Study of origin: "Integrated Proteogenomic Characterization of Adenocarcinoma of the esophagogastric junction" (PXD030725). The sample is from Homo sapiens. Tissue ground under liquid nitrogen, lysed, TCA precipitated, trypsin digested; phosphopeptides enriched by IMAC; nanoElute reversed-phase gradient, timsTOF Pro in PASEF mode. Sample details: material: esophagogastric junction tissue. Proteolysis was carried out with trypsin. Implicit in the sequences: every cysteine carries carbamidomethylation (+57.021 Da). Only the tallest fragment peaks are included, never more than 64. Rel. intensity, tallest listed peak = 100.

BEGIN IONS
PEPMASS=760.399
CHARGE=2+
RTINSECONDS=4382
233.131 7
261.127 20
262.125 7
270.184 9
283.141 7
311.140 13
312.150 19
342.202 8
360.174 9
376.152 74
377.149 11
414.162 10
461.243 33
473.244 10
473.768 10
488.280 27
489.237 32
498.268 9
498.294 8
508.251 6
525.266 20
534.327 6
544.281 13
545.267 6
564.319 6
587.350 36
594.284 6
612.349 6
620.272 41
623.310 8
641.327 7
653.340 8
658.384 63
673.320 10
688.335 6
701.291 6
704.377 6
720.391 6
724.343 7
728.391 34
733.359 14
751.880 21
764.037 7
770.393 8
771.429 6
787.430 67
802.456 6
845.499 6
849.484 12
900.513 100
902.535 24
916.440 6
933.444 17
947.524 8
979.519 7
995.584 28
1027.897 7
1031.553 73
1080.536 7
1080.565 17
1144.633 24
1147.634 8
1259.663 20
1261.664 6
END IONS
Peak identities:
- a2, 233.131
- b2, 261.127
- int(LDL), 342.202
- b3, 376.152
- a4, 461.243
- int(LDLM), 473.244
- y4, 488.280
- b4, 489.237
- y5, 587.350
- b5, 620.272
- y6, 658.384
- precursor-CH4SO++, 728.391
- b6, 733.359
- precursor-NH3++, 751.880
- y7-NH3, 770.393
- y7, 787.430
- y8, 900.513
- b8, 933.444
- y9, 1031.553
- y10, 1144.633
- y11, 1259.663
Candidates:
1) M(+15.99)LDLMLEAVNNIK	very strong
Modified residues: oxidation on M1 | Calculated monoisotopic mass: 1518.7786 Da | Matched intensity: 65% | Backbone bonds with an ion: 8 of 12